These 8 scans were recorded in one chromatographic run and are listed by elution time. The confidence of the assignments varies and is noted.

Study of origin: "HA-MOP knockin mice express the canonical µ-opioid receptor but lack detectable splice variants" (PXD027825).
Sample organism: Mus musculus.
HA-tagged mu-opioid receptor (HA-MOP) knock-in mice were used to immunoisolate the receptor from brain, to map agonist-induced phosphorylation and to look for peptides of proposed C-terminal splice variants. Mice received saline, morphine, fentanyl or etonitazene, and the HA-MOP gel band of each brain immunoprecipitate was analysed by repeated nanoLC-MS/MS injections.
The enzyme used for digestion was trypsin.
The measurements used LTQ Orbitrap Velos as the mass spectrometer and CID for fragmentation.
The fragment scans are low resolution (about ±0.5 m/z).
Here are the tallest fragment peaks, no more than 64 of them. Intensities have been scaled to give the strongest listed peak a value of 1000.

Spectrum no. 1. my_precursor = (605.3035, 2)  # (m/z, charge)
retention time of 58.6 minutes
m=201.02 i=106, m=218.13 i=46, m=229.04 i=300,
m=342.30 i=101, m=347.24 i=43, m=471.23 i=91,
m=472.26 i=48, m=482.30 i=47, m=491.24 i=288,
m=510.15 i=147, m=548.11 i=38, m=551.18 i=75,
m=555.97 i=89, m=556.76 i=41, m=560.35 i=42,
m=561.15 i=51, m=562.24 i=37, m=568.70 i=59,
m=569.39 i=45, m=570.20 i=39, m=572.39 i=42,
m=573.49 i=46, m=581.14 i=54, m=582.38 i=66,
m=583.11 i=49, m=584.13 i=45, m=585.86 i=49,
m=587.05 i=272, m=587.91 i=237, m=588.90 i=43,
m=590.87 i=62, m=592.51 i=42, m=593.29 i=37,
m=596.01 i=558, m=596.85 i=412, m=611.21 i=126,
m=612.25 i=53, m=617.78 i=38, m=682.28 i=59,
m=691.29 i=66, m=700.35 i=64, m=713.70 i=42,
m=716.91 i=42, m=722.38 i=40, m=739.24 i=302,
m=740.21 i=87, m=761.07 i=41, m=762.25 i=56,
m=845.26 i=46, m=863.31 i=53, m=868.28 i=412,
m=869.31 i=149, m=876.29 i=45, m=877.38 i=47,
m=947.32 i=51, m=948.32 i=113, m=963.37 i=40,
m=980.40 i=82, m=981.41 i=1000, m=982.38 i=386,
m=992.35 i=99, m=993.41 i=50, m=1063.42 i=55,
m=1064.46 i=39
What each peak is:
ion	m/z
y2	218.13
y3	347.24
y4	510.15
y5	611.21
y6	739.24
y7	868.28
y8	981.41
y8++	491.24
y9++	555.97
b2	229.04
b3	342.30
b4	471.23
b6	700.35
b7	863.31
b8	992.35
b9	1063.42
y8-H2O	963.37
b5-H2O	581.14
b6-H2O	682.28
b7-H2O	845.26
a2 or y2-NH3	201.02
precursor-H2O++	596.01
y5 M+1	612.25
y6 M+1	740.21
y7 M+1	869.31
y8 M+1	982.38
b8 M+1	993.41
b9 M+1	1064.46
Candidates, best first: {"VELEQTYQ(+0.98)AK": "near certain, 99%"}

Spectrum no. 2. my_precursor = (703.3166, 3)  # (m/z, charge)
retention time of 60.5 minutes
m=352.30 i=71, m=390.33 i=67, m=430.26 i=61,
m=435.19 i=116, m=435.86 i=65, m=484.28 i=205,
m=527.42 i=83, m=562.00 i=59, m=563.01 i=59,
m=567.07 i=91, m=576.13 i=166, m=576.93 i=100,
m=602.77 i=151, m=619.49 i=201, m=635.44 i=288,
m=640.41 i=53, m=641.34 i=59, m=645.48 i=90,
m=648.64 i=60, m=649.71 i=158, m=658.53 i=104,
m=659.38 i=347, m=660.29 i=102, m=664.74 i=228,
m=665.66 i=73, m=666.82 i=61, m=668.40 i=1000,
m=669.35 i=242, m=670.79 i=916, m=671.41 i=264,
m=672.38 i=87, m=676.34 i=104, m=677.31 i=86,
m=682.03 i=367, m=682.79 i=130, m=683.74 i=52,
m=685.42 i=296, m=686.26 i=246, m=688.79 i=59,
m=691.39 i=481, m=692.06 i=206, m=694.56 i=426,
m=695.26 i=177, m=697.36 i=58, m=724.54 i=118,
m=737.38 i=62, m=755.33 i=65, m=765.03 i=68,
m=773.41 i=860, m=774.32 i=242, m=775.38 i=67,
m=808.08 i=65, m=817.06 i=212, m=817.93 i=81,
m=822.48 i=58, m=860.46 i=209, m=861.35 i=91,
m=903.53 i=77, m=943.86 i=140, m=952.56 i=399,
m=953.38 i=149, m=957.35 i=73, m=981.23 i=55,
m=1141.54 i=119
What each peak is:
ion	m/z
y3	390.33
y8++	484.28
y10++	576.13
y12++	668.40
y15++	817.06
y18++	952.56
y18+++	635.44
y19++	981.23
b10	957.35
b12	1141.54
y6-H2O	685.42
y12-H2O++	659.38
b8-H2O	755.33
b14-H2O++	694.56
b8 or y14++	773.41
precursor-H3PO4+++	670.79
Candidates, best first: {"M(+15.99)GPSSSPIPSPSPS(+79.97)PTDSKR": "likely, 80%", "M(+15.99)GPSSSPIPSPSPSPTDS(+79.97)KR": "long shot, 5%", "M(+15.99)GPSSSPIPSPSPSPT(+79.97)DSKR": "long shot, 5%"}

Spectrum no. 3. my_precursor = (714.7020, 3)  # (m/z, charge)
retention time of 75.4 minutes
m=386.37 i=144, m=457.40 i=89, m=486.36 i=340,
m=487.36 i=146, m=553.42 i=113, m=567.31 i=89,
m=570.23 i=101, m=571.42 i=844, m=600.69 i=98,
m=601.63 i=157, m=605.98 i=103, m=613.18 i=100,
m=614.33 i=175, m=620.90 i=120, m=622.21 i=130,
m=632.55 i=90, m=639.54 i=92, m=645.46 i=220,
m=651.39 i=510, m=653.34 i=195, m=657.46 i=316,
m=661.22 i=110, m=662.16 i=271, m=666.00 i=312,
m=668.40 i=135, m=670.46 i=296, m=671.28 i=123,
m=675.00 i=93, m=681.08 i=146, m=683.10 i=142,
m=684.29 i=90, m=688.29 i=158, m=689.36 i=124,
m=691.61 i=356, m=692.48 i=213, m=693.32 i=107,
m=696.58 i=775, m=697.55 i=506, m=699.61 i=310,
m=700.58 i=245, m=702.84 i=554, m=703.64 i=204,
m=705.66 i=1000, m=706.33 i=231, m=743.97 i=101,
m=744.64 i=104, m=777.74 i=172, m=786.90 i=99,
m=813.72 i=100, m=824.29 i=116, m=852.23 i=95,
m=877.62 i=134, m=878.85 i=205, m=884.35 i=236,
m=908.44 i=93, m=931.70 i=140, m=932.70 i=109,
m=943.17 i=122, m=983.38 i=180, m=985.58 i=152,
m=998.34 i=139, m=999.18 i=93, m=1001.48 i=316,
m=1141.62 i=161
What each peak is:
ion	m/z
y4	386.37
y6	570.23
y7	657.46
y12	1141.62
y12++	571.42
y13++	620.90
y20++	985.58
b10	1001.48
b14++	699.61
b16++	786.90
b18++	878.85
b6-H2O	567.31
b9-H2O	884.35
b10-H2O	983.38
Candidates, best first: {"ATPATE(+14.02)ESTVPATQSSALPAAK": "long shot, 35%", "anything else": "likely, 65%"}

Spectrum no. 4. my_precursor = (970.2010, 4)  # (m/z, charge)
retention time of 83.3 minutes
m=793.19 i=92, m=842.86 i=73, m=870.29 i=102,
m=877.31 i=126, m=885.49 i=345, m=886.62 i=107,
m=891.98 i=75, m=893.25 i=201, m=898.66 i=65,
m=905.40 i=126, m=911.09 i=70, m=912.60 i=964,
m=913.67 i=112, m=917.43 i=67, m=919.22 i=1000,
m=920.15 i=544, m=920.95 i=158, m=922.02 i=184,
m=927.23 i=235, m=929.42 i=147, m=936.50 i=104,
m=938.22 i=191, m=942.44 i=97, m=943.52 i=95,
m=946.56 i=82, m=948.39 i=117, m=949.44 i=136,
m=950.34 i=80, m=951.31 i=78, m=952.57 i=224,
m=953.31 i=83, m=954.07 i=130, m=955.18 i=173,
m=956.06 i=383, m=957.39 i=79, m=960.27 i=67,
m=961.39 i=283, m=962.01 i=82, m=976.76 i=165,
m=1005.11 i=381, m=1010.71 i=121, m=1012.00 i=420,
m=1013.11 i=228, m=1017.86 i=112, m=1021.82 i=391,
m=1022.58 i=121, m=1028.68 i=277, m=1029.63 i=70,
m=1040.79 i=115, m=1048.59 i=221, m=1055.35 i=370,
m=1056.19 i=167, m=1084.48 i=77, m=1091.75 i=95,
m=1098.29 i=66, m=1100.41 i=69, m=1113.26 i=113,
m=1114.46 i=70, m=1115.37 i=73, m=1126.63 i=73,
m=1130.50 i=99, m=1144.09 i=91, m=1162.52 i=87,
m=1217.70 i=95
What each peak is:
ion	m/z
y18++	919.22
y20++	1012.00
y21++	1055.35
b9	1100.41
b15++	885.49
b18++ or y29+++	1021.82
Candidates, best first: {"DLDENEVERPEEENASANPPSGIE(+14.02)EEAAENGVAKPK": "long shot, 10%", "DLDENEVERPEEENASANPPSGIEE(+14.02)EAAENGVAKPK": "long shot, 10%", "DLDENEVERPEEENASANPPSGIEEE(+14.02)AAENGVAKPK": "long shot, 10%", "DLDENEVERPEEENASANPPSGIEEEAAE(+14.02)NGVAKPK": "long shot, 5%", "anything else": "likely, 65%"}

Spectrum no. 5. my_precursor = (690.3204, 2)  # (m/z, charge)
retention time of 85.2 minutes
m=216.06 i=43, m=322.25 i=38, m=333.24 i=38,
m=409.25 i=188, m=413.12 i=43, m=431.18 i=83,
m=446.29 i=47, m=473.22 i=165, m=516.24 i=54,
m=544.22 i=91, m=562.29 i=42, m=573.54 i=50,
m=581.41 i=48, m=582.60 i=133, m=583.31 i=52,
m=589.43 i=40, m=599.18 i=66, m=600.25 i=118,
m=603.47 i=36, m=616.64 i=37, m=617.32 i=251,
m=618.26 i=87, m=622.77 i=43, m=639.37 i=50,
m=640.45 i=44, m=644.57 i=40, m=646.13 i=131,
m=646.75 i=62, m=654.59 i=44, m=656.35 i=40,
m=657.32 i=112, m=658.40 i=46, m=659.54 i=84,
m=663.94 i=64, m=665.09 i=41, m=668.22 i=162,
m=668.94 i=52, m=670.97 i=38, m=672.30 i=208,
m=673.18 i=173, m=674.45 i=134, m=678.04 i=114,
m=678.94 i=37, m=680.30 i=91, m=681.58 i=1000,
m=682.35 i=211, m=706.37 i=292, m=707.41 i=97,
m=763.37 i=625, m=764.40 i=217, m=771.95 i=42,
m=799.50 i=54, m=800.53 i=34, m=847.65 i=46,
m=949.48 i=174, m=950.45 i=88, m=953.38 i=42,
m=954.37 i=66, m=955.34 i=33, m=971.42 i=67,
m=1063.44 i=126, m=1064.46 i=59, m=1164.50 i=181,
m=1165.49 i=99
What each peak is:
ion	m/z
y2	322.25
y3	409.25
y6	706.37
y7	763.37
y8	949.48
y9	1063.44
y10	1164.50
b2	216.06
b4	431.18
b5	617.32
b6	674.45
b9	971.42
b4-H2O	413.12
b5-H2O	599.18
b5-NH3	600.25
b6-H2O	656.35
b6-NH3	657.32
b9-H2O	953.38
b9-NH3	954.37
a5	589.43
precursor-H2O++	681.58
b5 M+1	618.26
b6-NH3 M+1	658.40
y6 M+1	707.41
y7 M+1	764.40
y8 M+1	950.45
b9-NH3 M+1	955.34
y9 M+1	1064.46
y10 M+1	1165.49
Candidates, best first: {"SQTNWGPGE(+14.02)SFR": "very likely, 85%", "anything else": "long shot, 15%"}

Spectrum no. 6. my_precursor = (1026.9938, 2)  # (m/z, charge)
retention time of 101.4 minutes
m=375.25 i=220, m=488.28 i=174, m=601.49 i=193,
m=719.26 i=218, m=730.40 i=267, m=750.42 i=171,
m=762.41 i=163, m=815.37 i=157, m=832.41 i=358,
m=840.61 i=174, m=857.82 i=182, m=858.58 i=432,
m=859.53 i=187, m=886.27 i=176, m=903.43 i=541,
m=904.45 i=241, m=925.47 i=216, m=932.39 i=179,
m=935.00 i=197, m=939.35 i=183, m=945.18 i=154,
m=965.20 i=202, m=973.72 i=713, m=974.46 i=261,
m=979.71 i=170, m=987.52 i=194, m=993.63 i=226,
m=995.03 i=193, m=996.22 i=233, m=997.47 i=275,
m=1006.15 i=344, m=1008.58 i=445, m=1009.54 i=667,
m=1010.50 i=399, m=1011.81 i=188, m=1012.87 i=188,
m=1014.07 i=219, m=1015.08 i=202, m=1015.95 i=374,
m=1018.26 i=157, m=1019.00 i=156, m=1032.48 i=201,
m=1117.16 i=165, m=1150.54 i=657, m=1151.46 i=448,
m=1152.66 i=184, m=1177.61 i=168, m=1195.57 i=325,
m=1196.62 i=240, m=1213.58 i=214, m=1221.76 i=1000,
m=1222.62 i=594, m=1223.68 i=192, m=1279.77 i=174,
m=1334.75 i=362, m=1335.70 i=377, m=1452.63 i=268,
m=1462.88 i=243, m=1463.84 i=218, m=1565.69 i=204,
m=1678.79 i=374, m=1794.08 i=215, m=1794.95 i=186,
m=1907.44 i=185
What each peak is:
ion	m/z
y3	375.25
y4	488.28
y5	601.49
y6	730.40
y7	858.58
y9	1150.54
y10	1221.76
y11	1334.75
y12	1462.88
b6	719.26
b7	832.41
b8	903.43
b9	1032.48
b10	1195.57
b12	1452.63
b13	1565.69
b14	1678.79
y7-H2O	840.61
b7-NH3	815.37
b10-H2O	1177.61
precursor-H2O++	1018.26
y7 M+1	859.53
b8 M+1	904.45
y9 M+1	1151.46
b10 M+1	1196.62
y10 M+1	1222.62
y11 M+1	1335.70
y12 M+1	1463.84
Candidates, best first: {"DAM(+15.99)Q(+0.98)QQLAEYQELLDIK": "toss-up, 40%", "DAM(+15.99)QQ(+0.98)QLAEYQELLDIK": "long shot, 30%", "DAM(+15.99)QQQ(+0.98)LAEYQELLDIK": "long shot, 25%"}

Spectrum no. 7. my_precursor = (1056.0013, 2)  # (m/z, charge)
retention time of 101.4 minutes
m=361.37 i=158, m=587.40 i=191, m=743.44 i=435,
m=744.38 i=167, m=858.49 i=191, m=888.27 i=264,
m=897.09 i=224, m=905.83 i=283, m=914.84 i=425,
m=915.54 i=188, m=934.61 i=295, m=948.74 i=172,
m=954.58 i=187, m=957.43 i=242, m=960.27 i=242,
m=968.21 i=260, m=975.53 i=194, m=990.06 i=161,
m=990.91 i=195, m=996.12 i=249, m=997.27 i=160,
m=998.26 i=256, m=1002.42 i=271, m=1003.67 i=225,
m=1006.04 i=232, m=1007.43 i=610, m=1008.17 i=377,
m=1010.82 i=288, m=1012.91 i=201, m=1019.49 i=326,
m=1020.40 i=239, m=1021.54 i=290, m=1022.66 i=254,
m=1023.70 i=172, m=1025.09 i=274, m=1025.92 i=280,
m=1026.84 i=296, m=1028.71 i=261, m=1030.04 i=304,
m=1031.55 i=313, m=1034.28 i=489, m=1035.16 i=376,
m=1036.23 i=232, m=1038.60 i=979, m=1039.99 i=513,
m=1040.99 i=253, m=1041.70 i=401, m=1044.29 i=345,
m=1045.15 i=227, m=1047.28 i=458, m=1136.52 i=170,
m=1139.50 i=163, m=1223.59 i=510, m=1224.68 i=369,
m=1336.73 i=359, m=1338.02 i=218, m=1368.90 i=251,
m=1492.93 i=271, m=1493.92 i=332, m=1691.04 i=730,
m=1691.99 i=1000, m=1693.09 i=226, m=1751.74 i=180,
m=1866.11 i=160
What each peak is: none made
Candidates, best first: no peptide assigned

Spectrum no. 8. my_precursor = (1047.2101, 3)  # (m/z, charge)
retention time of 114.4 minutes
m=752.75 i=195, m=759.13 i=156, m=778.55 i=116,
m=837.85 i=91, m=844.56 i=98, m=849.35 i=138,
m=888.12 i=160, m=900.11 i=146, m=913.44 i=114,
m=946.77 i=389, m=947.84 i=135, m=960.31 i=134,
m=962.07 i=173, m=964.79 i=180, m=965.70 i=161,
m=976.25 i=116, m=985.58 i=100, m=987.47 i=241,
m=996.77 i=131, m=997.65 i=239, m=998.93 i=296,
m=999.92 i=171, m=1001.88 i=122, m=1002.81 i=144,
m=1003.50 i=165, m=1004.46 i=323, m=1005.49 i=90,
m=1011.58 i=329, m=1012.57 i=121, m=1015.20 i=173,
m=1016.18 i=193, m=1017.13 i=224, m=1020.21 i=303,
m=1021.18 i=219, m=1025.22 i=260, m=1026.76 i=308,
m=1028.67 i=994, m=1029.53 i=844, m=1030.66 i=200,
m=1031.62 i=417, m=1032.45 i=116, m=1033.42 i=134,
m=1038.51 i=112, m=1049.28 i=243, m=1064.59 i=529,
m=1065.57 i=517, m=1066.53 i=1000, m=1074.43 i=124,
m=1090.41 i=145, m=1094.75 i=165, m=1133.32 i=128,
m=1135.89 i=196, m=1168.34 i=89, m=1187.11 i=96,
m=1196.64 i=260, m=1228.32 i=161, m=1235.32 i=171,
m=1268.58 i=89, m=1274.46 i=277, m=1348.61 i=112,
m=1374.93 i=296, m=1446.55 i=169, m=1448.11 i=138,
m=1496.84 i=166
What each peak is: none made
Candidates, best first: unassigned